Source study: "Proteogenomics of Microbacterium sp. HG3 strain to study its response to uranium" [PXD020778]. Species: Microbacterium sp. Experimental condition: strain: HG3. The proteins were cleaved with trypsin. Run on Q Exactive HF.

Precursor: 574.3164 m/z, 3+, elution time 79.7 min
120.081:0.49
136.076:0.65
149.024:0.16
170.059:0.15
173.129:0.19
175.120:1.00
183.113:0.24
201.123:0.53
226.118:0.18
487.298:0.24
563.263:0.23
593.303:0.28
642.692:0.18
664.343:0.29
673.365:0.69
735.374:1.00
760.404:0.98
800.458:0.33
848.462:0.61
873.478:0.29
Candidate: HVQDIAALLSGEGAALR, high
Mods: none
Chemical formula: C74H125N23O24
Theoretical neutral mass: 1719.9268 Da
Mass error: +0.3 ppm
Share of listed intensity explained: 73%
Measured neutral mass: 1719.927 Da
Residues the ladder does not order: H1-I5, G11-E12, G13-L16
Labelled peaks:
120.081:0.49 ?
136.076:0.65 ?
149.024:0.16 ?
170.059:0.15 ?
173.129:0.19 internal LS-CO
175.120:1.00 y1
183.113:0.24 internal LS-H2O
201.123:0.53 internal LS
226.118:0.18 ?
487.298:0.24 y5
563.263:0.23 ?
593.303:0.28 b5
642.692:0.18 ?
664.343:0.29 b6
673.365:0.69 y7
735.374:1.00 b7
760.404:0.98 y8
800.458:0.33 ?
848.462:0.61 b8
873.478:0.29 y9